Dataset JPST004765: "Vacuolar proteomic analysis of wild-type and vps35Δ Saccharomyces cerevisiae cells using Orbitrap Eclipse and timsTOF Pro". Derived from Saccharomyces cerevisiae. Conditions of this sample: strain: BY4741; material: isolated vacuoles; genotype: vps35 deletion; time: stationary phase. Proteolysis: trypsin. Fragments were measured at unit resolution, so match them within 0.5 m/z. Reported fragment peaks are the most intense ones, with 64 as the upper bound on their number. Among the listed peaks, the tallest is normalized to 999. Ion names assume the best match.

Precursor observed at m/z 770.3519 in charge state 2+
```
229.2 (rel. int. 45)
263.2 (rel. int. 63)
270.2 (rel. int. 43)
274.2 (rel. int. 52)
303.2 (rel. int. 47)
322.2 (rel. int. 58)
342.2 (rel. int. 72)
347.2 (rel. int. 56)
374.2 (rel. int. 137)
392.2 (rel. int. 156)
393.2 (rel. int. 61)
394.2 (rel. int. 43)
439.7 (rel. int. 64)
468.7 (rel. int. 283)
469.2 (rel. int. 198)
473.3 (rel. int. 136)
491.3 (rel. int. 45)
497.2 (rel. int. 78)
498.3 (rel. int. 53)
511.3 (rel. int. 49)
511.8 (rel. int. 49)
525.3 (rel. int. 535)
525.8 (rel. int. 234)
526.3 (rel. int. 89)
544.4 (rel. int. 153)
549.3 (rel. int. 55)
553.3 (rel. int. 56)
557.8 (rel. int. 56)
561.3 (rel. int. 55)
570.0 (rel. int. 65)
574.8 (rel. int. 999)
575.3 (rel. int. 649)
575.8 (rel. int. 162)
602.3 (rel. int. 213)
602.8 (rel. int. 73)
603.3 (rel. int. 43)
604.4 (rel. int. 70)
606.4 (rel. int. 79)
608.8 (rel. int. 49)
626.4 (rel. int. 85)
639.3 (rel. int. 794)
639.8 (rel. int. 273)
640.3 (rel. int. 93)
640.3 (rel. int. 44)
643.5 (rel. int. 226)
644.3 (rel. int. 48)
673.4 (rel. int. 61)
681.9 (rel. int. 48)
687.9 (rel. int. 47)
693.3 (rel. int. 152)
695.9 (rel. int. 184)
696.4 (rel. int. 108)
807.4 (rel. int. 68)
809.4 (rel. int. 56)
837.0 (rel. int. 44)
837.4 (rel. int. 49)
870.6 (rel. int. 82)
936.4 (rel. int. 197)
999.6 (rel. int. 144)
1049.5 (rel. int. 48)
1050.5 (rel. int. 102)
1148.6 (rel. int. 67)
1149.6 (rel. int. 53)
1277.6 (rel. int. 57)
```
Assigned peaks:
263.2,y(2)
392.2,y(3)
491.3,y(4)
604.4,y(5)
497.2,b(4)
693.3,b(6)
807.4,b(7)
936.4,b(8)
468.7,b(8)++
1049.5,b(9)
525.3,b(9)++
1148.6,b(10)
574.8,b(10)++
1277.6,b(11)
639.3,b(11)++
695.9,b(12)++
374.2,y(3)-H2O
473.3,y(4)-H2O
469.2,a(4)
1149.6,b(10) isotope
What it could be:
  HDEDPVNELVELM (prob. 0.99)
Chemical formula: C65H102N16O25S
Monoisotopic mass: 1538.6923 Da
Bond coverage: 8 of 12
Source protein: Vesicular-fusion protein SEC18 (SEC18, P18759)
Protein positions: 742-754
Neutral mass: 1538.689 Da
Stretches of unproven order: H1-D4, P5-V6